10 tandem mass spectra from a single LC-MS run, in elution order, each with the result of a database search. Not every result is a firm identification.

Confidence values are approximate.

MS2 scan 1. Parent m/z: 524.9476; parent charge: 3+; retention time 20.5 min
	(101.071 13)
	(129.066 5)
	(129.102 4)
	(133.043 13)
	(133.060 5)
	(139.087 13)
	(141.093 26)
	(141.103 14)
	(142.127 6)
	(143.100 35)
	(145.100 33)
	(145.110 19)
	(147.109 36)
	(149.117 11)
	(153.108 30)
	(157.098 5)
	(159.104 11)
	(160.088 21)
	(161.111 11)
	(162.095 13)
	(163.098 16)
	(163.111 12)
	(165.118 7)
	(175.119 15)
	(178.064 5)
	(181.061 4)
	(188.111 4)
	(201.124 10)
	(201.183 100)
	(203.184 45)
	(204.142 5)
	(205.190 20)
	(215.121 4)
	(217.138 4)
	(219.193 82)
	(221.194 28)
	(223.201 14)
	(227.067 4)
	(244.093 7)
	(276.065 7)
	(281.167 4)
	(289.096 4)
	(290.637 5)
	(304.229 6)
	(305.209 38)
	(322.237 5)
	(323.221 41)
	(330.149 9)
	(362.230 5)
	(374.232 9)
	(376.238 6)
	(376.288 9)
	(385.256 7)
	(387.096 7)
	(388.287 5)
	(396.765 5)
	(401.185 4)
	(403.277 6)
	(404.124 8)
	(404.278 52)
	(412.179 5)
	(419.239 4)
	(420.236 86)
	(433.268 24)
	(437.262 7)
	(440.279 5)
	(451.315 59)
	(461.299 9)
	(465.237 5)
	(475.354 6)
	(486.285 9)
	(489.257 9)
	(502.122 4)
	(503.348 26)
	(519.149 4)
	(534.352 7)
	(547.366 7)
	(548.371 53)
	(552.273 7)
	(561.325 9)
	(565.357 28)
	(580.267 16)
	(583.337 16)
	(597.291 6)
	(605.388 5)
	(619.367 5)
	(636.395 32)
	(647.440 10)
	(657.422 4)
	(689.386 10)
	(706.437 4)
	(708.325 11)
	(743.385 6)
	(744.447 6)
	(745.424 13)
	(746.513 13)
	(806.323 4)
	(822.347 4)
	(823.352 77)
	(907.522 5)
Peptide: [iTRAQ8plex]-DC[Carbamidomethyl]QDIANK[iTRAQ8plex] selected as M+1
Confidence in the match: 0.99
Other candidates: none close
Molecular formula: C51[13C]14H110N18[15N]2O22S
Protein's organism: Homo sapiens
Order not fixed by the main ion series: none
Labelled peaks: Imm-Q = 101.071 | Imm-C(cam) = 133.043 | cleaved tag = 305.209 | internal-C[Carbamidomethyl]QD = 404.124 | b1+ = 420.236 | y1+ = 451.315 | a2+ = 552.273 | y2+ = 565.357 | b2+ = 580.267 | y3-NH3+ = 619.367 | y3+ = 636.395 | b3+ = 708.325 | b4-NH3+ = 806.323 | b4+ = 823.352

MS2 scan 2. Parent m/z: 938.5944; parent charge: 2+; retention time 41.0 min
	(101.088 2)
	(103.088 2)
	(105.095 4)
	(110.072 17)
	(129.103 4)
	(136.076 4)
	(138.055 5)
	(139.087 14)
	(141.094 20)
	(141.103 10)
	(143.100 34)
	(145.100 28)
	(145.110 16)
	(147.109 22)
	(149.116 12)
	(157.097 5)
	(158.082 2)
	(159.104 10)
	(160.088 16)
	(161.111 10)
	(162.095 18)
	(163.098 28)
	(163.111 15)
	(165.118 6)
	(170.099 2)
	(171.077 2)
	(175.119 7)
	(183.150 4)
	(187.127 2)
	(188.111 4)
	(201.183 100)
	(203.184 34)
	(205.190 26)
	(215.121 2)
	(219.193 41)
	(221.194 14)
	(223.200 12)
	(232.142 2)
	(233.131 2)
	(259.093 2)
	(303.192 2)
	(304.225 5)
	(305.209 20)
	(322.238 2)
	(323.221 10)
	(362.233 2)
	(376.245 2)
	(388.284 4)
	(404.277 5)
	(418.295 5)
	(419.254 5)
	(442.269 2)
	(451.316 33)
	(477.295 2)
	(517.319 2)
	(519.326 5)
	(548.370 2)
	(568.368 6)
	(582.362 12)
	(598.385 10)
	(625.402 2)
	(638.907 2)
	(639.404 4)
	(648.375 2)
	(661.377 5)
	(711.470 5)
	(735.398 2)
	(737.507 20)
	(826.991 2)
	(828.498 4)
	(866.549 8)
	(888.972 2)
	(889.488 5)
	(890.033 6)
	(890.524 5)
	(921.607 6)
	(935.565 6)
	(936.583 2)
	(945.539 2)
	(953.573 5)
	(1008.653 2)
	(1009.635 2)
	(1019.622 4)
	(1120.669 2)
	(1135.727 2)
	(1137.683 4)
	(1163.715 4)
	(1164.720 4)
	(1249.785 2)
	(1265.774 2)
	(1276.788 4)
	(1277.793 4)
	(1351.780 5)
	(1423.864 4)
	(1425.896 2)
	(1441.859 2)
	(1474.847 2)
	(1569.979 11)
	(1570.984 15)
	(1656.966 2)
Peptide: [iTRAQ8plex]-K[iTRAQ8plex]ESPLLFK[iTRAQ8plex] selected as M+2
Confidence in the match: 0.70
Other candidates: none close
Labelled peaks: cleaved tag = 305.209 | y1+ = 451.316 | b4-NH3++ = 517.319 | b5++ = 582.362 | y2+ = 598.385 | b6++ = 638.907 | b6++ M+1 = 639.404 | y3+ = 711.470 | b1+ = 737.507 | b2+ = 866.549 | y5+ = 921.607 | b3-H2O+ = 935.565 | b3+ = 953.573 | y6+ = 1008.653 | y7-NH3+ = 1120.669 | a5+ = 1135.727 | y7+ = 1137.683 | b5+ = 1163.715 | b5+ M+1 = 1164.720 | b6+ = 1276.788 | b6+ M+1 = 1277.793 | b7+ = 1423.864

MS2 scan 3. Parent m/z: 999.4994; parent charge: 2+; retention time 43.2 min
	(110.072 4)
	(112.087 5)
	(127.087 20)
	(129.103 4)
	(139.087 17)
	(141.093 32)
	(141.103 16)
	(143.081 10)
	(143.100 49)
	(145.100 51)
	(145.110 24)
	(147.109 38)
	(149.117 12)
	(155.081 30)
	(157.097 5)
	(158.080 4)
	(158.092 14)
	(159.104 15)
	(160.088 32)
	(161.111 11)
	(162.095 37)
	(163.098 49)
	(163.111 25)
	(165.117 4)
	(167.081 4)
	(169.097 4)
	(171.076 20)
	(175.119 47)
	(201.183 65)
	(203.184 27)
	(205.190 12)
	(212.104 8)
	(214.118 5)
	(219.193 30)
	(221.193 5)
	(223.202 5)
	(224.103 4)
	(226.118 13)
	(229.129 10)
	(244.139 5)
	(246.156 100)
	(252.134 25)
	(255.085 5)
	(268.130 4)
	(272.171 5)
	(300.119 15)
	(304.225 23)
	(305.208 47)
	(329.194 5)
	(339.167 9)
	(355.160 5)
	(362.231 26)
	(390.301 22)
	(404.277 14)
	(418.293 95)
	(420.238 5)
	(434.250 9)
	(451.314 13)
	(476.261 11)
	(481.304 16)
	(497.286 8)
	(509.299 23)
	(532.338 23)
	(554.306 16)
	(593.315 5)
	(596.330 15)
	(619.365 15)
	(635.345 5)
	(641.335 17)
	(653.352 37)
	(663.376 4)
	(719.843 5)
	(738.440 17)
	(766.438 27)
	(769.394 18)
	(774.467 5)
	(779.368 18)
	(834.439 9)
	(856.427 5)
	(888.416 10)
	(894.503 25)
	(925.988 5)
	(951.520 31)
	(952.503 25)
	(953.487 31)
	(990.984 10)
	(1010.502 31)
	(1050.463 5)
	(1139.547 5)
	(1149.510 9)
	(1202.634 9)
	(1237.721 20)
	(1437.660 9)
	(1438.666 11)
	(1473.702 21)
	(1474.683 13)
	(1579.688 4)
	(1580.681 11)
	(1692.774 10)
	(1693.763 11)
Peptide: [iTRAQ8plex]-INMNGINNSSGMVDAR selected as M+1
Confidence in the match: 0.80
Other candidates: none close
Labelled peaks: Imm-R-NH3 = 112.087 | y1-NH3+ = 158.092 | y1+ = 175.119 | y2-NH3+ = 229.129 | y2+ = 246.156 | a1+ = 390.301 | b1+ = 418.293 | b2+ = 532.338 | b3+ = 663.376 | b5+ = 834.439 | y10+ = 1050.463 | y15+ = 1579.688 | y15+ M+1 = 1580.681

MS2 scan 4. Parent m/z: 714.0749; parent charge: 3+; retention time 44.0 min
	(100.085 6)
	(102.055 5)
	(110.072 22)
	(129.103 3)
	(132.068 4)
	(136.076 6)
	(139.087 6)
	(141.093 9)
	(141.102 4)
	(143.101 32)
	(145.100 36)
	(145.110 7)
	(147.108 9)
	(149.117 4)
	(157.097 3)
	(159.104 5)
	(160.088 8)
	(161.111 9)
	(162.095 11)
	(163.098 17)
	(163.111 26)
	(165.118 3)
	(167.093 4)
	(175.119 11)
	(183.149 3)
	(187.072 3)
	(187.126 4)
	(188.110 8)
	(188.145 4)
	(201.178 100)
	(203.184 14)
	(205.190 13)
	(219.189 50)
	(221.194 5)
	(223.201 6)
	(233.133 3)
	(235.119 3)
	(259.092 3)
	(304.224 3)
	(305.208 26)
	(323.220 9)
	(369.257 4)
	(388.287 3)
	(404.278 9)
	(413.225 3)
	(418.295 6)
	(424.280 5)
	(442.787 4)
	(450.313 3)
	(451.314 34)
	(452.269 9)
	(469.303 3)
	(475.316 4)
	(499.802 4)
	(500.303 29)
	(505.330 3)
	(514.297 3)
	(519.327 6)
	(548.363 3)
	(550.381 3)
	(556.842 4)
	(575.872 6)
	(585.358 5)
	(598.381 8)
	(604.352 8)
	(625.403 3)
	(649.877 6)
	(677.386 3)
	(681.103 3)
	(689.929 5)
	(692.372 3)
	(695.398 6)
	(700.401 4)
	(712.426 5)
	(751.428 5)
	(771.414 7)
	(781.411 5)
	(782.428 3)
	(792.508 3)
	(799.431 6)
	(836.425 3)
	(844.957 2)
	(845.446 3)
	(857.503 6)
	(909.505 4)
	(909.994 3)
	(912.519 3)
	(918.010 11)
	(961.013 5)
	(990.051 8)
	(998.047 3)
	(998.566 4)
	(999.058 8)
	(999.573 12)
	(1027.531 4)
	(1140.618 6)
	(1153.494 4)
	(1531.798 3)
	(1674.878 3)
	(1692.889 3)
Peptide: [iTRAQ8plex]-FK[iTRAQ8plex]DLGEENFK[iTRAQ8plex] selected as M+1
Confidence in the match: 0.90
Other candidates: none close
Molecular formula: C77[13C]21H155N22[15N]3O27
Protein's organism: Homo sapiens
Order not fixed by the main ion series: none
Labelled peaks: Imm-E = 102.055 | cleaved tag = 305.208 | a1+ = 424.280 | b2++ = 442.787 | y1+ = 451.314 | b1+ = 452.269 | b3++ = 500.303 | b4++ = 556.842 | b5++ = 585.358 | y2+ = 598.381 | b6++ = 649.877 | y3-NH3+ = 695.398 | y3+ = 712.426 | b8++ = 771.414 | b9-NH3++ = 836.425 | b9++ = 844.957 | y6+ = 1027.531 | y7+ = 1140.618

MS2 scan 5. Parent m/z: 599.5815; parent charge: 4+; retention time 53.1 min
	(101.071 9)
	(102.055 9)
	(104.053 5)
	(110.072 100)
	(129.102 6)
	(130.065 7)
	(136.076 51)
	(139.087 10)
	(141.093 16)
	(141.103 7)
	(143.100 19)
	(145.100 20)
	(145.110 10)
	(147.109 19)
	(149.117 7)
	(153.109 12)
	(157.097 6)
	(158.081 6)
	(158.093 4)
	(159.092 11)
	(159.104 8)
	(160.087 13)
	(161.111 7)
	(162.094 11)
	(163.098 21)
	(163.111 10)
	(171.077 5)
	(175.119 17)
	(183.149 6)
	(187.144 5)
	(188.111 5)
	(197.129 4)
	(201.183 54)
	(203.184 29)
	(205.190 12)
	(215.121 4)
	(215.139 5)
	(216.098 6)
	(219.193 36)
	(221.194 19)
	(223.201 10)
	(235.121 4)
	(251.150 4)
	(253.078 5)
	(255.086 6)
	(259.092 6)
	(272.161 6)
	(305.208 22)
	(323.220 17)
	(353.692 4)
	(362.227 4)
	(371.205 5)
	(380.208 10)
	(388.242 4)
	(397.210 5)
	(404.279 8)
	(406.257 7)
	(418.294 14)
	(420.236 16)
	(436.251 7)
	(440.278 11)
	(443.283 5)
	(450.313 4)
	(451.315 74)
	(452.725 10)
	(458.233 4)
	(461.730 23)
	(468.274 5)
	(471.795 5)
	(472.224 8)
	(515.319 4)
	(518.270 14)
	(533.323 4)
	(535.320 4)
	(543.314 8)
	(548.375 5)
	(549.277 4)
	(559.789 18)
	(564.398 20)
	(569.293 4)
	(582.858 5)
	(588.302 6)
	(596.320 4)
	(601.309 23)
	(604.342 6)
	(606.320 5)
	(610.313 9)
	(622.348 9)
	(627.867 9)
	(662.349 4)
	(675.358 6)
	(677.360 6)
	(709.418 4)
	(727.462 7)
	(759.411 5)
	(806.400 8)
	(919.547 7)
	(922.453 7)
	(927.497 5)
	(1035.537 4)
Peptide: [iTRAQ8plex]-THYSELTTLTSQYIK[iTRAQ8plex] selected as M+2
Confidence in the match: 0.70
Other candidates: [iTRAQ8plex]-THYSELTTLTSQ[Deamidated]YIK[iTRAQ8plex] selected as M+1, 0.25
Protein's organism: Homo sapiens
Labelled peaks under the best match: Imm-Q = 101.071 | Imm-E = 102.055 | Imm-H = 110.072 | Imm-Y = 136.076 | b2++ = 272.161 | cleaved tag = 305.208 | b3++ = 353.692 | b4++ = 397.210 | b1+ = 406.257 | y1+ = 451.315 | b5-H2O++ = 452.725 | b5++ = 461.730 | a2+ = 515.319 | b6++ = 518.270 | b2+ = 543.314 | b7-H2O++ = 559.789 | y2+ = 564.398 | b8-H2O++ = 610.313 | y3+ = 727.462 | b5+ = 922.453 | b6+ = 1035.537

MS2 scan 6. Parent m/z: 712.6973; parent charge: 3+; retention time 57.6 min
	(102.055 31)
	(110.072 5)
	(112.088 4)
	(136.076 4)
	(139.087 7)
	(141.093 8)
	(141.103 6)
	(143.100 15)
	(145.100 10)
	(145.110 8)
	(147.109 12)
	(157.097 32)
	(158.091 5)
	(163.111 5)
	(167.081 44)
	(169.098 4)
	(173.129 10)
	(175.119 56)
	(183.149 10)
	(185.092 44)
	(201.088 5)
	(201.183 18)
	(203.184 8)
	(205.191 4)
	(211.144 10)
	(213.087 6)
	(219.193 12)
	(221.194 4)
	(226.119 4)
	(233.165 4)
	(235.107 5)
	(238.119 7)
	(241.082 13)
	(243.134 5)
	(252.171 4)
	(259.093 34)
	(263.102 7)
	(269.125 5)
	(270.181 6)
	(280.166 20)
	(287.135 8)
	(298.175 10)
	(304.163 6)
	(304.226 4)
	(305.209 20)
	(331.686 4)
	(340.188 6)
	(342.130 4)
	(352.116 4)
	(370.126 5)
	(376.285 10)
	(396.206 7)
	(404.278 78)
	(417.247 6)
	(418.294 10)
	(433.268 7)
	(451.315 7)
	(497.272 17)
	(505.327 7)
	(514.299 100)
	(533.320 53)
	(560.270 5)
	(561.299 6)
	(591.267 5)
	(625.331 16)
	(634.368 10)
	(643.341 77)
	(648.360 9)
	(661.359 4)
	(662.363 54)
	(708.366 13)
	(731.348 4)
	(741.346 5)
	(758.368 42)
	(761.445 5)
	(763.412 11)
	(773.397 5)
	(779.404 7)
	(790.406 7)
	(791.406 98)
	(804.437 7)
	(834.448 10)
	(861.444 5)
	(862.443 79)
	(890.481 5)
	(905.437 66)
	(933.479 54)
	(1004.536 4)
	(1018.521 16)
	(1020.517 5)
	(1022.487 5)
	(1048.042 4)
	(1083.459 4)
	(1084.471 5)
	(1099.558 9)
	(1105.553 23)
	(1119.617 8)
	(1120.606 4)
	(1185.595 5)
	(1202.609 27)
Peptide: [iTRAQ8plex]-VEEEAAPSIFDEPLER selected as M+1
Confidence in the match: 0.99
Other candidates: none close
Molecular formula: C87[13C]7H147N22[15N]O33
Protein's organism: Homo sapiens
Order not fixed by the main ion series: none
Labelled peaks: Imm-E = 102.055 | Imm-R-NH3 = 112.088 | internal-AP-CO = 141.103 | internal-PS-CO = 157.097 | y1-NH3+ = 158.091 | internal-PS-H2O = 167.081 | internal-AP = 169.098 | y1+ = 175.119 | internal-PL-CO = 183.149 | internal-PS = 185.092 | internal-EA = 201.088 | internal-PL = 211.144 | internal-FD-CO = 235.107 | internal-EE-H2O = 241.082 | internal-LE = 243.134 | internal-EE = 259.093 | internal-FD = 263.102 | internal-PSI-H2O = 280.166 | y2-NH3+ = 287.135 | internal-PSI = 298.175 | y2+ = 304.163 | internal-EPL = 340.188 | internal-DEP = 342.130 | a1+ = 376.285 | b1+ = 404.278 | y3+ = 417.247 | y4-NH3+ = 497.272 | a2+ = 505.327 | y4+ = 514.299 | b2+ = 533.320 | internal-PSIFD = 560.270 | y5-H2O+ = 625.331 | a3+ = 634.368 | y5+ = 643.341 | b3+ = 662.363 | y6-NH3+ = 741.346 | y6+ = 758.368 | a4+ = 763.412 | b4-H2O+ = 773.397 | b4+ = 791.406 | a5+ = 834.448 | b5+ = 862.443 | y7+ = 905.437 | b6+ = 933.479 | y8+ = 1018.521 | b8-H2O+ = 1099.558 | y9+ = 1105.553 | y10-NH3+ = 1185.595 | y10+ = 1202.609

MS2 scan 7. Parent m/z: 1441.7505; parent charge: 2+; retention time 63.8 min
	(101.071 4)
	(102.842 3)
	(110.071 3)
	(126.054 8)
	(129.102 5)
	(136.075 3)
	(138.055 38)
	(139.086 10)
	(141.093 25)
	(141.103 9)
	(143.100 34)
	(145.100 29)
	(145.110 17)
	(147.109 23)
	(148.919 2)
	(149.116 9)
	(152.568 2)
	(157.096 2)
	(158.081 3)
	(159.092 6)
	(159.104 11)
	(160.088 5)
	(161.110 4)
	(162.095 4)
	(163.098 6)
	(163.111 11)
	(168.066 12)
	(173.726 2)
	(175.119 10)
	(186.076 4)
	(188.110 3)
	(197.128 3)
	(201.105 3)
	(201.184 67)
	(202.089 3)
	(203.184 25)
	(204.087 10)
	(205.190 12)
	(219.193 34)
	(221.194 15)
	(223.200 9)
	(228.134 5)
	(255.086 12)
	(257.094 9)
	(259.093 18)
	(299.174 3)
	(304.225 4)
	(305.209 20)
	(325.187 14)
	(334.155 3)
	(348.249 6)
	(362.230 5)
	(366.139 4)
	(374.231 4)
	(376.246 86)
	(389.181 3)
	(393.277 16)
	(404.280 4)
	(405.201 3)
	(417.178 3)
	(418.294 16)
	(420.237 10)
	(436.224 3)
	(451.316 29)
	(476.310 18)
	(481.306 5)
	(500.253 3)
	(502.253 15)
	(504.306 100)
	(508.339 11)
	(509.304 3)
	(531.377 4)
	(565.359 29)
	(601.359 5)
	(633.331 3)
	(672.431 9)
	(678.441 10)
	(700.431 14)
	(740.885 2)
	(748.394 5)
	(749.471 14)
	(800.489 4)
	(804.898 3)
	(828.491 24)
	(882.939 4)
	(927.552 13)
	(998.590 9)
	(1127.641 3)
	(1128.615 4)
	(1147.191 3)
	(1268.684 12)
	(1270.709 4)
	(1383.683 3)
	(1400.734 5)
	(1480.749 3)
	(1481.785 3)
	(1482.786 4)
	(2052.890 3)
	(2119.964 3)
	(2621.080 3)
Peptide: [iTRAQ8plex]-AQPVQVAEGSEPDGFWEALGGK[iTRAQ8plex] selected as M+2
Confidence in the match: 0.99
Other candidates: none close
Molecular formula: C115[13C]14H198N32[15N]2O40
Protein's organism: Homo sapiens
Order not fixed by the main ion series: G9-E11, P12-D13, G14-E17
Labelled peaks: Imm-Q = 101.071 | Imm-W = 159.092 | internal-LGG = 228.134 | cleaved tag = 305.209 | internal-QPV = 325.187 | a1+ = 348.249 | b1+ = 376.246 | internal-PDGF = 417.178 | y1+ = 451.316 | a2+ = 476.310 | b2+ = 504.306 | y2+ = 508.339 | y3+ = 565.359 | b3+ = 601.359 | a4+ = 672.431 | y4+ = 678.441 | b4+ = 700.431 | y11++ = 740.885 | y5+ = 749.471 | a5+ = 800.489 | b5+ = 828.491 | b6+ = 927.552 | b7+ = 998.590 | b8+ = 1127.641 | y9+ = 1268.684 | b11-NH3+ = 1383.683 | b11+ = 1400.734 | y11+ = 1480.749

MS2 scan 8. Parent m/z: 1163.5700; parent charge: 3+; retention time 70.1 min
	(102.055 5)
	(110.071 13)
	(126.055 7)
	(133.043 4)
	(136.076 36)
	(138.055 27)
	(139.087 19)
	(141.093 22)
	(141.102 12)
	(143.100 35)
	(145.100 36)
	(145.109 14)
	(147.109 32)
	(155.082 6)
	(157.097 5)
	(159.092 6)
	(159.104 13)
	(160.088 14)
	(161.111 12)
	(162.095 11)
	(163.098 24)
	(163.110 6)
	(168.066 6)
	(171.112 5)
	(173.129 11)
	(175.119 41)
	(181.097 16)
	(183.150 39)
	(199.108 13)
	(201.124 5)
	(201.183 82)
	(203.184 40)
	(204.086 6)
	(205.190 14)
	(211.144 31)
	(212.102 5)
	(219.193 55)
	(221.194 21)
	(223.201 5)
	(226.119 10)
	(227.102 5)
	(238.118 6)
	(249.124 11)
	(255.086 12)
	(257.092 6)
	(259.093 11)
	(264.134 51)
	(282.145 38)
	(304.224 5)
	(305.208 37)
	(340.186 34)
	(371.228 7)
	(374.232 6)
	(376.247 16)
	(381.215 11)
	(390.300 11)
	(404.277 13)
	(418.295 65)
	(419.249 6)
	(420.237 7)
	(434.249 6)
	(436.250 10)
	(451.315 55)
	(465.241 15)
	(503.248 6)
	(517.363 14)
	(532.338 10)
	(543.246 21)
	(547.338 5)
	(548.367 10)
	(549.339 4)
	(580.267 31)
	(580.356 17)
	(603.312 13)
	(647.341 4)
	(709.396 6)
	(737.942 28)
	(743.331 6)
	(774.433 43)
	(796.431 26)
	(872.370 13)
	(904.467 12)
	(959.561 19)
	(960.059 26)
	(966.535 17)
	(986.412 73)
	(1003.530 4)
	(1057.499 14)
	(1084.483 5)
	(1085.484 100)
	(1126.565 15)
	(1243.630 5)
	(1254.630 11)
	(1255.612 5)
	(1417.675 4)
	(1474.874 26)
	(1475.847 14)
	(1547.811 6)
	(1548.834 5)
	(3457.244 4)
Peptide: [iTRAQ8plex]-C[Carbamidomethyl]DYENVPTTVFTPLEYGAC[Carbamidomethyl]GLSEEK[iTRAQ8plex] selected as M+1
Confidence in the match: 0.99
Other candidates: none close
Molecular formula: C139[13C]14H235N35[15N]2O51S2
Protein's organism: Homo sapiens
Order not fixed by the main ion series: P7-E15, G17-A18, G20-L21
Labelled peaks: Imm-E = 102.055 | Imm-C(cam) = 133.043 | Imm-Y = 136.076 | cleaved tag = 305.208 | internal-PLE = 340.186 | y1+ = 451.315 | b1+ = 465.241 | internal-PLEY = 503.248 | b2+ = 580.267 | y2+ = 580.356 | y3+ = 709.396 | b3+ = 743.331 | y4+ = 796.431 | b4+ = 872.370 | y6+ = 966.535 | b5+ = 986.412 | b6+ = 1085.484 | y7+ = 1126.565 | y9+ = 1254.630 | y10+ = 1417.675

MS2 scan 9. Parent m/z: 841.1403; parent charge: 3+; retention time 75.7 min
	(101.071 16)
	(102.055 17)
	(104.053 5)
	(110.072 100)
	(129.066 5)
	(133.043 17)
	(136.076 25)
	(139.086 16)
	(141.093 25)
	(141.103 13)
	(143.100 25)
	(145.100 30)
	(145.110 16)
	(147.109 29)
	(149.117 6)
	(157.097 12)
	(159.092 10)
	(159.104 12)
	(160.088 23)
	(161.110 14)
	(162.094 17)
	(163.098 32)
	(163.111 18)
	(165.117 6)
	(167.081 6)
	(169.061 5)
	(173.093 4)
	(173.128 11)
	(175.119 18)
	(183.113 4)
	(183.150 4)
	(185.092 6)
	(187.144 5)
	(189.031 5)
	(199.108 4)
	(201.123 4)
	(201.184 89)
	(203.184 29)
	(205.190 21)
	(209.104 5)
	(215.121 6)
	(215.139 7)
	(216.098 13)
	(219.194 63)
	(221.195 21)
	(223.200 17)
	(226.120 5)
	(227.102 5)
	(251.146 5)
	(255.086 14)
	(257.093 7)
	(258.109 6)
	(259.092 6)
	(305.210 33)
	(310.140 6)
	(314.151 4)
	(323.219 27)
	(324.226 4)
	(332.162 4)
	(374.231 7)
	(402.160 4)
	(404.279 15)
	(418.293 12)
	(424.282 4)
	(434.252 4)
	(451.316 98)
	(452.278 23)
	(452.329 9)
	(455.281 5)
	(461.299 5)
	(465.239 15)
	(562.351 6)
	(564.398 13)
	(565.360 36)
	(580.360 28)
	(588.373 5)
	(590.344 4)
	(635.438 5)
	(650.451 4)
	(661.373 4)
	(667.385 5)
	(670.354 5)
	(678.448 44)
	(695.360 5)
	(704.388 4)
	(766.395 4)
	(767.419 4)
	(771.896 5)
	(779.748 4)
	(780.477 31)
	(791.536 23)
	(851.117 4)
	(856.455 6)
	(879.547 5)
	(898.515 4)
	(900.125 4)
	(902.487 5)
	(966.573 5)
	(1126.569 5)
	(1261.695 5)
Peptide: [iTRAQ8plex]-FIILSQEGSLC[Carbamidomethyl]SVSIEK[iTRAQ8plex] selected as M+3
Confidence in the match: 0.99
Other candidates: none close
Molecular formula: C98[13C]14H188N26[15N]2O34S
Protein's organism: Homo sapiens
Order not fixed by the main ion series: S5-C11, S14-I15
Labelled peaks: Imm-Q = 101.071 | Imm-E = 102.055 | Imm-C(cam) = 133.043 | cleaved tag = 305.210 | internal-SQEG = 402.160 | a1+ = 424.282 | y1+ = 451.316 | b1+ = 452.278 | y2-H2O+ = 562.351 | b2+ = 565.360 | y2+ = 580.360 | a3+ = 650.451 | b3+ = 678.448 | y4+ = 780.477 | b4+ = 791.536 | y5+ = 879.547 | y6+ = 966.573 | b9-H2O+ = 1261.695

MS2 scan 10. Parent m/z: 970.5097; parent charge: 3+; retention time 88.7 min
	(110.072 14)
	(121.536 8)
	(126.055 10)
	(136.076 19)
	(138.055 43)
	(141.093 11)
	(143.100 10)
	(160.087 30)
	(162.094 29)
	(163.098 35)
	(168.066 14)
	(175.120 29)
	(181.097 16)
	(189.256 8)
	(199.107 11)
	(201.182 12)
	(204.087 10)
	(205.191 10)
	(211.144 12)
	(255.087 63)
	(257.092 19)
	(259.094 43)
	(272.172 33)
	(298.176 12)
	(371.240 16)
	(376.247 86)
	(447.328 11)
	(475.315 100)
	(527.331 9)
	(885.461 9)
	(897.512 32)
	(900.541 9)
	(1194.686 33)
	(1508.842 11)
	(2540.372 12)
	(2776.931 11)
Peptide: [iTRAQ8plex]-AVPPNNSNAAEDDLPTVELQGVVPR selected as M+3
Confidence in the match: 0.75
Other candidates: [iTRAQ8plex]-AVPPNNSN[Deamidated]AAEDDLPTVELQGVVPR selected as M+2, 0.05
Labelled peaks under the best match: y1+ = 175.120 | internal-PT-H2O = 181.097 | internal-PT = 199.107 | internal-LP = 211.144 | y2+ = 272.172 | internal-PTV = 298.176 | y3+ = 371.240 | b1+ = 376.247 | a2+ = 447.328 | b2+ = 475.315 | y5+ = 527.331 | b6+ = 897.512 | y11+ = 1194.686

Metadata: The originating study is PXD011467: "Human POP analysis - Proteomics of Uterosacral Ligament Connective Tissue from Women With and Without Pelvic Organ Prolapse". The sample was prepared from Homo sapiens. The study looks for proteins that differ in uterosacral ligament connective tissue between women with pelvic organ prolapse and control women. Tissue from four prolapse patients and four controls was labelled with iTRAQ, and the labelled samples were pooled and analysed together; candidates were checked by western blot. Sample conditions: material: uterosacral ligament connective tissue. The digestion used trypsin. MS used: Q Exactive.